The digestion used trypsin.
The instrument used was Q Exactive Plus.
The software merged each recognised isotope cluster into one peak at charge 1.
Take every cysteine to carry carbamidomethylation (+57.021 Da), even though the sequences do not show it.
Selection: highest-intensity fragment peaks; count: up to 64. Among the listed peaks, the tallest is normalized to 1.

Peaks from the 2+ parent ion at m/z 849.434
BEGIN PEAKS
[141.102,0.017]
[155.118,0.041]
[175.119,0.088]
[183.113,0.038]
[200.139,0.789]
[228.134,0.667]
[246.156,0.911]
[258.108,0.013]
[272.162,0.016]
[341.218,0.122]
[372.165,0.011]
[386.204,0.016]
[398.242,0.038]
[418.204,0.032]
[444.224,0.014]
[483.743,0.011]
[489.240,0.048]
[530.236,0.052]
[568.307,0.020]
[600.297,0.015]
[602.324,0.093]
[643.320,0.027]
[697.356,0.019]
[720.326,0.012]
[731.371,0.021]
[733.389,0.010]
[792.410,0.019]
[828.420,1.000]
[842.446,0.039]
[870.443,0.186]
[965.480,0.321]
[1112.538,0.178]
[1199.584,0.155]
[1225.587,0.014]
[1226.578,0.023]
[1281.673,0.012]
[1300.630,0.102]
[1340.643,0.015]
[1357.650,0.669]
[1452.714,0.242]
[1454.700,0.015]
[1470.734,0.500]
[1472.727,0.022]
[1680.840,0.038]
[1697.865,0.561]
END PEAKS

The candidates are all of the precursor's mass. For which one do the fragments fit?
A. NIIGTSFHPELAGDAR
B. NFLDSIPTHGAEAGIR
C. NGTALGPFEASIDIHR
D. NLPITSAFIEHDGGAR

Pick A, NIIGTSFHPELAGDAR. The counts of b and y ions that match are 21 for A, 2 for B, 2 for C and 6 for D.

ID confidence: 99%
Marked peaks:
175.119	y1
200.139	a2
228.134	b2
246.156	y2
272.162	int IGT
341.218	b3
372.165	int SFH
398.242	b4
418.204	y4
489.240	y5
568.307	b6-H2O
600.297	y11^2
602.324	y6
731.371	y7
733.389	b7
792.410	y15^2
828.420	y8
842.446	a8
870.443	b8
965.480	y9
1112.538	y10
1199.584	y11
1300.630	y12
1357.650	y13
1452.714	b14
1470.734	y14
1697.865	precursor